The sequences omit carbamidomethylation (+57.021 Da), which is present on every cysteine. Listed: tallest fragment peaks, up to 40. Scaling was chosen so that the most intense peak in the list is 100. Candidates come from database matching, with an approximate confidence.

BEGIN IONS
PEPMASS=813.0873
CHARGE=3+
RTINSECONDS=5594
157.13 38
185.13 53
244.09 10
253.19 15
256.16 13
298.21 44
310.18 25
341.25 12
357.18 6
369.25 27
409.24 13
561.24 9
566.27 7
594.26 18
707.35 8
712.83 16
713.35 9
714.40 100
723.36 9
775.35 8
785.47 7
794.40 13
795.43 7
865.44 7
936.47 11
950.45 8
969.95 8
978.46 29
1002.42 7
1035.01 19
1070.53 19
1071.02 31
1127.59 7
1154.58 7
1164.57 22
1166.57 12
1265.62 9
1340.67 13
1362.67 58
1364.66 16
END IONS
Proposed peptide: LAIALGDAVNHPTPMAAAANEVYK (firm, 99%)
Intensity explained: 64%
Protein match: Cytokine-like nuclear factor N-PAC (GLYR1, Q49A26)
Protein positions: 509-532
Measured neutral mass: 2436.240 Da
Ion assignments: a2+ (157.13) | b2+ (185.13) | int(NE) (244.09) | int(AIA) (256.16) | b3+ (298.21) | y2+ (310.18) | a4+ (341.25) | int(ALGD) (357.18) | b4+ (369.25) | y3+ (409.24) | y6+ (723.36) | y7+ (794.40) | y8+ (865.44) | y9+ (936.47) | y19-NH3++ (969.95) | y19++ (978.46) | y20++ (1035.01) | y21++ (1070.53) | y21++ iso1 (1071.02) | y11+ (1164.57) | y12+ (1265.62) | y13+ (1362.67)

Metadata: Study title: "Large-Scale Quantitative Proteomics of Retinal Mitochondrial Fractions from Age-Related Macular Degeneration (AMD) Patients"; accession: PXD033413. Sample source (organism): Homo sapiens. Recorded for this sample: material: retinal pigment epithelium, organelle-enriched fraction; clinical group: early AMD (Minnesota Grading System stage 2). Protease for the digest: trypsin. Instrument | Orbitrap Fusion Lumos.